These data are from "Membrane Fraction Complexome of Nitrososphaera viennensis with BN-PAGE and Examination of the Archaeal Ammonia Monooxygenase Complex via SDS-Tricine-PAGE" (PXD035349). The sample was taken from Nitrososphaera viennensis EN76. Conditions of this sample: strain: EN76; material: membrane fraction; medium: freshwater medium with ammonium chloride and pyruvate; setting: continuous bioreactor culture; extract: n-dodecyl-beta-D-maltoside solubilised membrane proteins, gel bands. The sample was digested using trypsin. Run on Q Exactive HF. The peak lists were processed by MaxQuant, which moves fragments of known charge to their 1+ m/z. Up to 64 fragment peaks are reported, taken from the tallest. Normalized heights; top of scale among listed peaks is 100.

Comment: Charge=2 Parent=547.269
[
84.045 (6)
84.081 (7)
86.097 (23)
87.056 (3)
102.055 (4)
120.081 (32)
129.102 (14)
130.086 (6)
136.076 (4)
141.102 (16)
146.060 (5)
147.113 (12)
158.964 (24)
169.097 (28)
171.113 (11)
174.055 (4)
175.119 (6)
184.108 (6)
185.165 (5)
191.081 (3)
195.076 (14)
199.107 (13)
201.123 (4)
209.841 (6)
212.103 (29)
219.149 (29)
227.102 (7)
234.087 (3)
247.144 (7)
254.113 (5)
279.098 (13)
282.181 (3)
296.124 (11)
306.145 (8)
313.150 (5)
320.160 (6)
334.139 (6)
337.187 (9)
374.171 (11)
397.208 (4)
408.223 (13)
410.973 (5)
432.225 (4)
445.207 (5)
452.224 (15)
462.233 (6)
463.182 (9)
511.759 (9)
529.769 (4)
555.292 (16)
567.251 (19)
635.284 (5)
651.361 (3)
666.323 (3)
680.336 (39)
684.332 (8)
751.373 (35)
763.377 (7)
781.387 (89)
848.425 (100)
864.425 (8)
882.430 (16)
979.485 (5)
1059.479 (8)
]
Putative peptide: NPTPEFAW[+3.9949]K (90%)
PTMs: oxidation to kynurenine on W8 | Monoisotopic mass: 1092.5240 Da | Cleavages seen: 8 of 8 | Observed mass: 1092.523 Da
What each peak is:
[
84.045 (6) (immonium E-18)
84.081 (7) (immonium K-17)
86.097 (23) (?)
87.056 (3) (a1)
102.055 (4) (immonium E)
120.081 (32) (immonium F)
129.102 (14) (y1-18)
130.086 (6) (y1-17)
136.076 (4) (?)
141.102 (16) (?)
146.060 (5) (?)
147.113 (12) (y1)
158.964 (24) (?)
169.097 (28) (?)
171.113 (11) (?)
174.055 (4) (?)
175.119 (6) (?)
184.108 (6) (a2)
185.165 (5) (?)
191.081 (3) (?)
195.076 (14) (b2-17)
199.107 (13) (?)
201.123 (4) (?)
209.841 (6) (?)
212.103 (29) (b2)
219.149 (29) (?)
227.102 (7) (?)
234.087 (3) (?)
247.144 (7) (?)
254.113 (5) (?)
279.098 (13) (?)
282.181 (3) (?)
296.124 (11) (b3-17)
306.145 (8) (?)
313.150 (5) (b3)
320.160 (6) (y2-17)
334.139 (6) (?)
337.187 (9) (y2)
374.171 (11) (PEF internal)
397.208 (4) (?)
408.223 (13) (y3)
410.973 (5) (?)
432.225 (4) (?)
445.207 (5) (PEFA internal)
452.224 (15) (?)
462.233 (6) (?)
463.182 (9) (?)
511.759 (9) (?)
529.769 (4) (?)
555.292 (16) (y4)
567.251 (19) (?)
635.284 (5) (PEFAW[+3.9949] internal)
651.361 (3) (?)
666.323 (3) (y5-18)
680.336 (39) (?)
684.332 (8) (y5)
751.373 (35) (?)
763.377 (7) (y6-18)
781.387 (89) (y6)
848.425 (100) (?)
864.425 (8) (y7-18)
882.430 (16) (y7)
979.485 (5) (y8)
1059.479 (8) (?)
]